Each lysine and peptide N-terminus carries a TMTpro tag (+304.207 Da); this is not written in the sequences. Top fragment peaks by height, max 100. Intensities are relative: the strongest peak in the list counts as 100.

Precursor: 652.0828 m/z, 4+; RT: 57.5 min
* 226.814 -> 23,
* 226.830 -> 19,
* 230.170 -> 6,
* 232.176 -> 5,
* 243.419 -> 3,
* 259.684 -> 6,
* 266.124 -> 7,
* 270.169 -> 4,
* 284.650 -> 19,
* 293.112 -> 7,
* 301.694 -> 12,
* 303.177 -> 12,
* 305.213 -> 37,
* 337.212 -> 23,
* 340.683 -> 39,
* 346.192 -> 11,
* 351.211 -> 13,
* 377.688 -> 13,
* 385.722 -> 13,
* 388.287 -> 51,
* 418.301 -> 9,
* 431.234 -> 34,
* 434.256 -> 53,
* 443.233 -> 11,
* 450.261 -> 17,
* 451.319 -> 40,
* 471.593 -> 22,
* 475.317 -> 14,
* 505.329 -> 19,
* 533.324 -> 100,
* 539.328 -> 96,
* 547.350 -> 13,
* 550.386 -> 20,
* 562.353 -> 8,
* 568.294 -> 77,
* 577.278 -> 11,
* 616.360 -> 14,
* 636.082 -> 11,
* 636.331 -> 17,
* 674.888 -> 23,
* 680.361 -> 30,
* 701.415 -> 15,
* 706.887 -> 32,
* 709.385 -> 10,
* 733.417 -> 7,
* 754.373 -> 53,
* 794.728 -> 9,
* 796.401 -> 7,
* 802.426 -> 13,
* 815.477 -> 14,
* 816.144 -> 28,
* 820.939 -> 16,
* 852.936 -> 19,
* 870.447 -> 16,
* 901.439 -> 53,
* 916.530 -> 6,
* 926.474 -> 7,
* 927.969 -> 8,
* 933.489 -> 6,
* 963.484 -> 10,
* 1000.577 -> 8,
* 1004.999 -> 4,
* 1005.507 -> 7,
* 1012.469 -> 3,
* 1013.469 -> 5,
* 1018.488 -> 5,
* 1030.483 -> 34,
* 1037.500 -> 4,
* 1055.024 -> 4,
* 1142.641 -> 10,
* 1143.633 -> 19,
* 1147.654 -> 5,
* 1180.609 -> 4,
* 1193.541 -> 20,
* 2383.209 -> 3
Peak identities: 303.177 = y2 +QR, 431.234 = y3 +Q, 568.294 = y4 +H, 284.650 = y4^2, 754.373 = y5 +W, 377.688 = y5^2, 901.439 = y6 +F, 1030.483 = y7 +E, 1193.541 = y8 +Y, 870.447 = y10^2 +NK, 927.969 = y11^2 +D, 963.484 = y12^2 +A, 434.256 = b1 +E, 533.324 = b2 +V, 680.361 = b3 +M[+15.9949], 706.887 = b7^2, 852.936 = b9^2 +YE, 926.474 = b10^2 +F, 1012.469 = y7-18, 616.360 = b3-64, 802.426 = b5-64, 505.329 = a2, 636.082 = prec-64^4, 266.124 = int. HQ, 293.112 = int. YE, 547.350 = int. NK, 733.417 = int. ADNK, 305.213 = whole tag, 636.331 = prec-64^4 M+1
Potential peptides: {"EVM[+15.9949]ADNKYEFWHQQR": "99%"}
Modified residues: oxidation on M3; Formula: C104[13C]14H175N27[15N]4O33S; Calculated monoisotopic mass: 2604.3040 Da; Precursor error: -0.7 ppm; Intensity explained: 52%; Cleavages seen: 12 of 14; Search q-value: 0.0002; Protein match: Similar to cell wall-associated protein wapA (Bd0109, Q6MRH5); Position in protein: 336-350; Protein's organism: Bdellovibrio bacteriovorus; Observed mass: 2604.302 Da; Stretches of unproven order: N6-K7, Q14-R15

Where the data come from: The sample analysed here came from Bdellovibrio bacteriovorus HD100. Conditions of this sample: strain: HD100 and K-12 MG1655; material: cell pellet; genotype: wild type; medium: Ca/HEPES buffer. Enzyme used for proteolysis: trypsin. Run on Orbitrap Fusion Lumos.